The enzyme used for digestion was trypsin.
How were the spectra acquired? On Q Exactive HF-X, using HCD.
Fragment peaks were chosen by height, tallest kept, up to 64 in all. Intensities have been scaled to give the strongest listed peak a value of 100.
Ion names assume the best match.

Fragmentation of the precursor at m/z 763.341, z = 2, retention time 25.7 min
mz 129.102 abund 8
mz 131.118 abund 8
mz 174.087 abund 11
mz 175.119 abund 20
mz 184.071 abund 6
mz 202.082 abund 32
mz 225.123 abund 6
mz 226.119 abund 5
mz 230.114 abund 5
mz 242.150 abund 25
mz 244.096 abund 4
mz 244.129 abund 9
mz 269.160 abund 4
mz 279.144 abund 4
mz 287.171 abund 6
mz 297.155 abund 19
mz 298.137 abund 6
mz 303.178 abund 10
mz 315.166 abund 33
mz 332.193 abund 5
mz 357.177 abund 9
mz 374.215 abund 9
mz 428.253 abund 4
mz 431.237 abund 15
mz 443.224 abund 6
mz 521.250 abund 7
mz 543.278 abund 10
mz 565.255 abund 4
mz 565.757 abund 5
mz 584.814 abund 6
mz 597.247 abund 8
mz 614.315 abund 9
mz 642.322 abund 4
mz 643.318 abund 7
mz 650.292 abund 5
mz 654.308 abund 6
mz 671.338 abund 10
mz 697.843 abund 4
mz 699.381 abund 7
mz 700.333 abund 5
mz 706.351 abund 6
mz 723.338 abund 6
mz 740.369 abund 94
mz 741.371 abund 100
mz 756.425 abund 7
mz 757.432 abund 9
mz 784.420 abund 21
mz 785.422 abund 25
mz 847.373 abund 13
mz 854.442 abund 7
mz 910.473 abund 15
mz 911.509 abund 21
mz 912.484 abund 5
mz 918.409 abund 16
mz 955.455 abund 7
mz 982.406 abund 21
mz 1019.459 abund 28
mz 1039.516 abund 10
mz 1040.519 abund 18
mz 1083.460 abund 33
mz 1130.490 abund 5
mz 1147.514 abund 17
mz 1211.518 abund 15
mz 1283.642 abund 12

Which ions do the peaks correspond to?
175.119 y1+ | 303.178 y2+ | 374.215 y3+ | 521.250 y4+ | 650.292 y5+ | 982.406 y8+ | 1083.460 y9+ | 1211.518 y10+ | 202.082 b2+ | 315.166 b3+ | 443.224 b4+ | 700.333 y6-CH4SO+ | 847.373 y7-CH4SO+ | 918.409 y8-CH4SO+ | 1019.459 y9-CH4SO+ | 1147.514 y10-CH4SO+ | 184.071 b2-H2O+ | 297.155 b3-H2O+ | 298.137 b3-NH3+ | 174.087 a2+ | 287.171 a3+

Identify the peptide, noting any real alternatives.
NSLQTAM[Oxidation]NEM[Oxidation]AQR [0.99]

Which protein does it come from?
Uncharacterized protein (Esi_0317_0026, D7FWX5), residues 170 to 182.

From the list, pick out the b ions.
b2, b3 and b4.

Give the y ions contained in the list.
y1, y2, y3, y4, y5, y8, y9 and y10.